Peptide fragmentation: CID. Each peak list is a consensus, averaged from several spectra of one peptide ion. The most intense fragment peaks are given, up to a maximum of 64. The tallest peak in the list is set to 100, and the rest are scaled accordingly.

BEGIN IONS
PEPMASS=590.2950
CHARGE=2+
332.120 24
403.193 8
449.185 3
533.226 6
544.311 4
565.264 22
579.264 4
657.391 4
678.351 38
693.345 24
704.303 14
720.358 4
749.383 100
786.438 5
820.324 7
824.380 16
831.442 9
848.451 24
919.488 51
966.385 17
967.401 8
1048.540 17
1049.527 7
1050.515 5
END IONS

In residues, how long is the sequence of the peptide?
Number of residues: 10.

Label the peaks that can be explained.
749.383 y6 | 919.488 y8 | 678.351 y5 | 332.120 b3 | 848.451 y7 | 565.264 y4

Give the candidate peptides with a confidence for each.
MEAVALENFR (prob. 0.99)

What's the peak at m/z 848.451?
The peak at m/z 848.451 is the ion y7, which here means the last 7 residues (VALENFR), charge 1+.